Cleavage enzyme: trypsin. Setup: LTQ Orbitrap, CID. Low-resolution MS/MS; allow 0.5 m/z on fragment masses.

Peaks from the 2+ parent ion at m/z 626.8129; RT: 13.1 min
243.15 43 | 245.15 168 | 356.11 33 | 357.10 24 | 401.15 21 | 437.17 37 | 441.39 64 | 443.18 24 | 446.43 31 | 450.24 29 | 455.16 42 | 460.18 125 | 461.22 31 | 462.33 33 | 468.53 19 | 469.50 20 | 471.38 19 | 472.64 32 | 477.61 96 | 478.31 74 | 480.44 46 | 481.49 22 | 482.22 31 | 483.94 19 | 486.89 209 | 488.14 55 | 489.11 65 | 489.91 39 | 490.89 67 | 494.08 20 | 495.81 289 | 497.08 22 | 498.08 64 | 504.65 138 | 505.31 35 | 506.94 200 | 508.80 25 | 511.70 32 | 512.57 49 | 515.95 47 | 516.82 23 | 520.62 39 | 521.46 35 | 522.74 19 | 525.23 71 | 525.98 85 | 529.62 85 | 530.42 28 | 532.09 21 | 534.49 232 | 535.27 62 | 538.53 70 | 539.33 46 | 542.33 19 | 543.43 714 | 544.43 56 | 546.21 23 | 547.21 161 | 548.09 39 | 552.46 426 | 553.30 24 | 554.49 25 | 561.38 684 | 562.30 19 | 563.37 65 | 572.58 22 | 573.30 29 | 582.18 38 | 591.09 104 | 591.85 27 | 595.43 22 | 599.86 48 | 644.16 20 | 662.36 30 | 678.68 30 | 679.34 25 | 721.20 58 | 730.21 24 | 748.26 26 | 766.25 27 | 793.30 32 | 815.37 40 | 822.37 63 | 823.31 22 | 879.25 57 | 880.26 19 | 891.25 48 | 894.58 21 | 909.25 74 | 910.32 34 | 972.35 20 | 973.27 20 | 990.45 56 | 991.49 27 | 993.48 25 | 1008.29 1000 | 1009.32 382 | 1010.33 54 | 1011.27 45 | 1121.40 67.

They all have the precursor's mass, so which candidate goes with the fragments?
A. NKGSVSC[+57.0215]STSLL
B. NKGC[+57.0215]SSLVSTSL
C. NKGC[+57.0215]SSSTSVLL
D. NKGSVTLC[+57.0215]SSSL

Choice C, NKGC[+57.0215]SSSTSVLL.

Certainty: very high, 99%
Assignments:
y2: 245.15
y8: 793.30
b2: 243.15
b4: 460.18
b5: 547.21
b7: 721.20
b8: 822.37
b9: 909.25
b10: 1008.29
b10^2: 504.65
b11^2: 561.38
b4-NH3: 443.18
b9-H2O: 891.25
b10-H2O: 990.45
b10-H2O^2: 495.81
b4 isotope: 461.22
b5 isotope: 548.09
b8 isotope: 823.31
b9 isotope: 910.32
b10 isotope: 1009.32